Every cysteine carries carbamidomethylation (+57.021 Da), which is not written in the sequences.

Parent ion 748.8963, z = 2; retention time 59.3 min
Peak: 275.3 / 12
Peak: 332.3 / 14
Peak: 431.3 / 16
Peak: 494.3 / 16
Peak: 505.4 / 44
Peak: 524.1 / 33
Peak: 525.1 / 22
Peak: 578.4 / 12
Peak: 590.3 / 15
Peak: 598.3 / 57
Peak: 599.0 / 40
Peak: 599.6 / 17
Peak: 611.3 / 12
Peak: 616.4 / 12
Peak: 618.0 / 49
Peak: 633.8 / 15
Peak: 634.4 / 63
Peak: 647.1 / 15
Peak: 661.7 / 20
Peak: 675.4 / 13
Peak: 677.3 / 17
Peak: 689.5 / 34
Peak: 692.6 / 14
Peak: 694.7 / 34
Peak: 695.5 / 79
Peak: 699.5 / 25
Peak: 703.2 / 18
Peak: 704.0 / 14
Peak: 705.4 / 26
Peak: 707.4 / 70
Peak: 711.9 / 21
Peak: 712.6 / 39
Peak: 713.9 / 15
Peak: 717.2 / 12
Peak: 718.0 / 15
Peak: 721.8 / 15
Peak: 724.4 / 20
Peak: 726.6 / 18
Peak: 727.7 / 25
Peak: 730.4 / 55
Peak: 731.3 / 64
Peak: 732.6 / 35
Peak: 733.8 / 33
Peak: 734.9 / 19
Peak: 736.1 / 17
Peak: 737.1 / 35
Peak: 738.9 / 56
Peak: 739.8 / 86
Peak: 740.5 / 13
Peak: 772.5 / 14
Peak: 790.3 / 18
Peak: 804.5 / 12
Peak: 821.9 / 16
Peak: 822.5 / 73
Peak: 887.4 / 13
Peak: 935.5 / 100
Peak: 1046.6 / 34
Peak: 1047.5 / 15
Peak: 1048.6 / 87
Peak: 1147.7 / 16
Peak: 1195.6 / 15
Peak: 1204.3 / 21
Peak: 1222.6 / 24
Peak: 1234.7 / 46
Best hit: VYSVLLDETSDKK, probability 99%
Modified residues: none | Formula: C66H109N15O24 | Monoisotopic mass: 1495.7770 Da | Matched intensity: 35% | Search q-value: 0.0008 | Protein match: U3 small nucleolar RNA-associated protein 10 (UTP10, P42945) | Protein positions: 1162-1174 | Organism: Saccharomyces cerevisiae
Peak identities:
275.3 y2
332.3 b3-H2O
431.3 b4-H2O
578.4 y5
618.0 y11(2+)
675.4 b6
699.5 y12(2+)
707.4 y6
739.8 p-H2O(2+)
772.5 b7-H2O
790.3 b7
822.5 y7
935.5 y8
1048.6 y9
1147.7 y10
1222.6 b11
1234.7 y11

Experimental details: The analysed material came from Saccharomyces cerevisiae. Sample details: material: daughter cells; treatment: alpha-factor synchronization; time: one cell cycle after G1 release; fraction: fraction 5. Proteolytic enzyme: trypsin. Instrument used: LTQ Orbitrap. Low-resolution MS/MS; allow 0.5 m/z on fragment masses.